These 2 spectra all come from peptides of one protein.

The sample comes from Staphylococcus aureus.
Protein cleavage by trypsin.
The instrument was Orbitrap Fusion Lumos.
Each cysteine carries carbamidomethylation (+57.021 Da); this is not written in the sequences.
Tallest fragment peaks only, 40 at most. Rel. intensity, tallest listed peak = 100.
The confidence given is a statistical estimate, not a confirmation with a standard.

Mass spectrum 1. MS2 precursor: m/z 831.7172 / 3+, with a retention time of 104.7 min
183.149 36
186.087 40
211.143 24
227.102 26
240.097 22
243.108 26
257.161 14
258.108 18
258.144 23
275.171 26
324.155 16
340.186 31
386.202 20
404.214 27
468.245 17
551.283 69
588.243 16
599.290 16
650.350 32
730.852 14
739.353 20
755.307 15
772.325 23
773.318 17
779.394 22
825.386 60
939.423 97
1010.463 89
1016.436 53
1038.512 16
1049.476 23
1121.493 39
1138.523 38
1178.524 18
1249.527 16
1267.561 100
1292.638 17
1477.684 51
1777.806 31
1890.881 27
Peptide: NAGVDMTTPEPIEQACEVFEQK (prob. 99%)
Matched peaks: 275.171 -> y2 | 404.214 -> y3 | 551.283 -> y4 | 650.350 -> y5 | 779.394 -> y6 | 939.423 -> y7 | 1010.463 -> y8 | 1138.523 -> y9 | 1267.561 -> y10 | 739.353 -> y12^2 | 186.087 -> b2 | 243.108 -> b3 | 588.243 -> b6 | 1016.436 -> b10 | 257.161 -> y2-H2O | 258.144 -> y2-NH3 | 386.202 -> y3-H2O | 1121.493 -> y9-NH3 | 772.325 -> b8-H2O | 773.318 -> b8-NH3 | 183.149 -> internal PI-CO | 211.143 -> internal PI | 227.102 -> internal PE | 240.097 -> internal EQ-H2O | 258.108 -> internal EQ | 324.155 -> internal PEP | 340.186 -> internal EPI | 468.245 -> internal PIEQ
Probably co-isolated: SAEQWIDELQLESHPEGGFYR/3 at m/z 831.06, with 599.290 -> y5 | 825.386 -> y7 | 1049.476 -> y9 | 1178.524 -> y10

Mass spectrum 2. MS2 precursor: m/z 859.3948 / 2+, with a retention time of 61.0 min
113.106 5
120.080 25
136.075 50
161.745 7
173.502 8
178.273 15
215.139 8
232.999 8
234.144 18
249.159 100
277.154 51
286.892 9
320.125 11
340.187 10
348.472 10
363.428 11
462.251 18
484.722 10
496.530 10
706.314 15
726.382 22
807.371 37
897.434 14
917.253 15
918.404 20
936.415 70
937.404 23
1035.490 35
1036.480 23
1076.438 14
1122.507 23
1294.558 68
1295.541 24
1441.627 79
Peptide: LYFGDSVETDEDISK (prob. 99%)
Matched peaks: 234.144 -> y2 | 462.251 -> y4 | 706.314 -> y6 | 807.371 -> y7 | 936.415 -> y8 | 1035.490 -> y9 | 1122.507 -> y10 | 1294.558 -> y12 | 1441.627 -> y13 | 277.154 -> b2 | 918.404 -> y8-H2O | 249.159 -> a2 | 320.125 -> internal FGD | 120.080 -> Imm-F | 136.075 -> Imm-Y

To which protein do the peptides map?
Oligopeptidase F (SAV1000, A0A0H3JQU5).

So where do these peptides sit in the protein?
LYFGDSVETDEDISK (496-510), NAGVDMTTPEPIEQACEVFEQK (571-592).

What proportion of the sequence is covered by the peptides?
Coverage: 37 of 602 residues, 6%.